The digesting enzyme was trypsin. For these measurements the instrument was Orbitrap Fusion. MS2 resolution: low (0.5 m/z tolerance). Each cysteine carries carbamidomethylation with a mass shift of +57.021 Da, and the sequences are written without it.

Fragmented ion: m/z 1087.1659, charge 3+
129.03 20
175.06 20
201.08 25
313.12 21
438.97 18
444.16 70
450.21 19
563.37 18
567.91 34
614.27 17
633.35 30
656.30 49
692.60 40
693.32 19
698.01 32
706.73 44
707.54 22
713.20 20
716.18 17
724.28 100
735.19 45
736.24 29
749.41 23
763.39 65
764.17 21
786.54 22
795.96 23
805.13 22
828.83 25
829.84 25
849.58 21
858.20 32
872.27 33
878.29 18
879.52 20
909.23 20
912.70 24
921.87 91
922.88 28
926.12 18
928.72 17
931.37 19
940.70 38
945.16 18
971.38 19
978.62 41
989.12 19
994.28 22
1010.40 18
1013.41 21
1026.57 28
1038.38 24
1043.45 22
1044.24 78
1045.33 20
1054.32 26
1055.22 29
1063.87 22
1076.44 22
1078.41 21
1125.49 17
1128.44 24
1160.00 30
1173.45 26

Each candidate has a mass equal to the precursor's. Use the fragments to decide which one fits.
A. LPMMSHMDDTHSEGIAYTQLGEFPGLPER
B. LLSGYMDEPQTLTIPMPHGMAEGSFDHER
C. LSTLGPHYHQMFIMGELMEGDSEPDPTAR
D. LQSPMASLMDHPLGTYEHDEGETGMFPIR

LSTLGPHYHQMFIMGELMEGDSEPDPTAR, candidate C.

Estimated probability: 99%
Identified fragments: b16++ (921.87), b18++ or y10+ (1044.24), y4+ (444.16), b13++ (763.39), y6+ (656.30), b12++ (706.73), b17++ (978.62), b10++ (567.91), y8+ (872.27), b11++ (633.35), y11+ (1173.45), b2+ (201.08), b14++ (828.83), y19++ (1063.87), y1+ (175.06)